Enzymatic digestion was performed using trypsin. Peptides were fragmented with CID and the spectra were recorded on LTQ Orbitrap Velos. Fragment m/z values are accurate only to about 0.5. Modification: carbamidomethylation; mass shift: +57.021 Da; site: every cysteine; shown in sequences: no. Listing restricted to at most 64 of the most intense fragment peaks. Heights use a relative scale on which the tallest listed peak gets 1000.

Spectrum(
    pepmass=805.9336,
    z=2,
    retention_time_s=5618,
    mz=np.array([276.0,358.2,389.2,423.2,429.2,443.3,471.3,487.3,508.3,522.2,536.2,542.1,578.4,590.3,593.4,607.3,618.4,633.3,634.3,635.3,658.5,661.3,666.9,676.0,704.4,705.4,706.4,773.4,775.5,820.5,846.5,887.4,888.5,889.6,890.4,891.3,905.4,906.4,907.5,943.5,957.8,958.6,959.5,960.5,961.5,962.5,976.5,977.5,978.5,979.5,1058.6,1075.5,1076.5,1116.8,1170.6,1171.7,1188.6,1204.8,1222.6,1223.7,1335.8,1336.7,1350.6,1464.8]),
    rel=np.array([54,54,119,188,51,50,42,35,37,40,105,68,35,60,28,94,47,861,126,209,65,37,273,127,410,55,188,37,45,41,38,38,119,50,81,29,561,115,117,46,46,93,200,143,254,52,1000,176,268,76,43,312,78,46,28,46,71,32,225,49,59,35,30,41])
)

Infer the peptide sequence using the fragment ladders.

From precursor m/z 805.9336 and charge 2+, the neutral mass comes to 1609.853 Da.

The y ions, taken from the C-terminus, build up from water plus a proton (19.018):
y2 276.0: +257.0 = a gap (could be A + W, or C(+57.02) + P, or E + K/Q, or R + T, in either order)
y3 423.2: +147.2 = F
y5 633.3: +210.1 = a gap (could be L/I + P, in either order)
y6 704.4: +71.1 = A
y8 905.4: +201.0 = a gap (could be N + S, in either order)
y9 976.5: +71.1 = A
y10 1075.5: +99.0 = V
y11 1222.6: +147.1 = F
y12 1350.6: +128.0 = K/Q
Remaining mass between the last y ion and MH+: 260.3 = a gap (could be E + M, or F + L/I, or L/I + M(+15.99), or P + Y, in either order)

b series from the N-terminal end, starting value H+ (1.007):
b 389.2: +388.2 = an unresolved gap
b 635.3: +246.1 = a gap (could be D + M, or F + V, or M(+15.99) + V, in either order)
b 706.4: +71.1 = A
b 820.5: +114.1 = N
b 907.5: +87.0 = S
b 978.5: +71.0 = A
b 1188.6: +210.1 = a gap (could be L/I + P, in either order)
b 1335.8: +147.2 = F
b 1464.8: +129.0 = E
Interval from the last b ion to the full peptide (MH+ less H2O): 128.0 = K/Q

The steps fix [260.3](K/Q)FVANSA[210.1]FE(K/Q), where a mass stands for residues that they leave open.

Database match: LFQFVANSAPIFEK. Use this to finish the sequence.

LF accounts for the 260.3 gap (calc. 260.152).
PI accounts for the 210.1 gap (calc. 210.137).
Its calculated mass is 1609.850 Da, and the precursor gives 1609.853.

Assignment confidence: 99%
Matched peaks: 276.0 y2+, 389.2 b3+, 423.2 y3+, 508.3 a4+, 536.2 b4+ or y4+, 607.3 a5+, 618.4 b5-NH3+, 633.3 y5+, 634.3 y5+ M+1, 635.3 b5+, 666.9 y12-H2O++, 676.0 y12++, 704.4 y6+, 705.4 y6+ M+1, 706.4 b6+, 773.4 y7-H2O+, 820.5 b7+, 887.4 y8-H2O+, 890.4 b8-NH3+, 891.3 b8-NH3+ M+1, 905.4 y8+, 906.4 y8+ M+1, 907.5 b8+, 959.5 y9-NH3+, 960.5 y9-NH3+ M+1, 961.5 b9-NH3+, 962.5 b9-NH3+ M+1, 976.5 y9+, 977.5 y9+ M+1, 978.5 b9+, 979.5 b9+ M+1, 1075.5 y10+, 1076.5 y10+ M+1, 1170.6 b11-H2O+, 1171.7 b11-NH3+, 1188.6 b11+, 1222.6 y11+, 1223.7 y11+ M+1, 1335.8 b12+, 1336.7 b12+ M+1, 1350.6 y12+, 1464.8 b13+